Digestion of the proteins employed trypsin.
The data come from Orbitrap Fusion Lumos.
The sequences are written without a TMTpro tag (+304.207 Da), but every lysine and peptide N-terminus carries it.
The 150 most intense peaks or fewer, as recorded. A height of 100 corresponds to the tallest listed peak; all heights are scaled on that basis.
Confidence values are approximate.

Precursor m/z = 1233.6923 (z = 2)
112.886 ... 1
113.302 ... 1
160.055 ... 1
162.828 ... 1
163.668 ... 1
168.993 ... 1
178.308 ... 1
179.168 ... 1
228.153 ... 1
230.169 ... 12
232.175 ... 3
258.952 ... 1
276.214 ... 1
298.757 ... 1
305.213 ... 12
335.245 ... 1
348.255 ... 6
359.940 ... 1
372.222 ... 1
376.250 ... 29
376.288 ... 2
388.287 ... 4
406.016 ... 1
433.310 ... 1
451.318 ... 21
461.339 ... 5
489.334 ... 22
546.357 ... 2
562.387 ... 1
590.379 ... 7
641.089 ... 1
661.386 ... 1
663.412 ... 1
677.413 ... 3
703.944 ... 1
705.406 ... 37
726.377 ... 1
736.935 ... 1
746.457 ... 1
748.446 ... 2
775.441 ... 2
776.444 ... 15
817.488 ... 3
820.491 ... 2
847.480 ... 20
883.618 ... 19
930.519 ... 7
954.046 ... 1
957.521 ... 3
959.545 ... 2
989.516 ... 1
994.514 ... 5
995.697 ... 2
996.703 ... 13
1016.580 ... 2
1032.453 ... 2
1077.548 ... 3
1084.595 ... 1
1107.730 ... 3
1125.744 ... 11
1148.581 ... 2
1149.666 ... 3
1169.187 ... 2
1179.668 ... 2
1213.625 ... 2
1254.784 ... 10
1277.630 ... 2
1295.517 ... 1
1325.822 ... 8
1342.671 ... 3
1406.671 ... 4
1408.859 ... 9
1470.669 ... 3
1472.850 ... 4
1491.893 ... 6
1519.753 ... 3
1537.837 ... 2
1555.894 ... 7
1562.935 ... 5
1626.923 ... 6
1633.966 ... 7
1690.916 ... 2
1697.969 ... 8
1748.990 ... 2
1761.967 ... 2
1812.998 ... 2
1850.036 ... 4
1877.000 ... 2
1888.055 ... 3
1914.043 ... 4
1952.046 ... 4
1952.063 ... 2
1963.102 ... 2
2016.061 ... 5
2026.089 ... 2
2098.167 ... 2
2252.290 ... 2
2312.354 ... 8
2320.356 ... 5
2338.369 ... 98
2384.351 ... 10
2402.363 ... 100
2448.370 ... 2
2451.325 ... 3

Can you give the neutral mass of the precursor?
A neutral mass of 2465.370 Da follows from (m/z − 1.00728) × 2.

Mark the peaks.
451.318 → y1 +K
883.618 → y2 +K
996.703 → y3 +L
1125.744 → y4 +E
1254.784 → y5 +E
1325.822 → y6 +A
1472.850 → y7 +M(+15.99)
736.935 → y7^2
1690.916 → y9 +AM(+15.99)
1761.967 → y10 +A
1877.000 → y11 +D
989.516 → y12^2 +T
376.250 → b1 +A
489.334 → b2 +I
590.379 → b3 +T
705.406 → b4 +D
776.444 → b5 +A
847.480 → b6 +A
994.514 → b7 +M(+15.99)
1470.669 → b11
2016.061 → b13 +LK
433.310 → y1-H2O
1107.730 → y4-H2O
1408.859 → y7-CH4SO
1555.894 → y8-CH4SO
1626.923 → y9-CH4SO
1697.969 → y10-CH4SO
1812.998 → y11-CH4SO
1914.043 → y12-CH4SO
957.521 → y12-CH4SO^2
930.519 → b7-CH4SO
1077.548 → b8-CH4SO
1148.581 → b9-CH4SO
1277.630 → b10-CH4SO
1406.671 → b11-CH4SO
1519.753 → b12-CH4SO
1952.063 → b13-CH4SO
348.255 → a1
461.339 → a2
562.387 → a3
677.413 → a4
748.446 → a5
305.213 → cleaved tag

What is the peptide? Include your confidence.
* AITDAAM(+15.99)M(+15.99)AEELKK [99%]

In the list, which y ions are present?
y1, y2, y3, y4, y5, y6, y7, y9, y10, y11 and y12.

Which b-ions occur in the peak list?
b1, b2, b3, b4, b5, b6, b7, b11 and b13.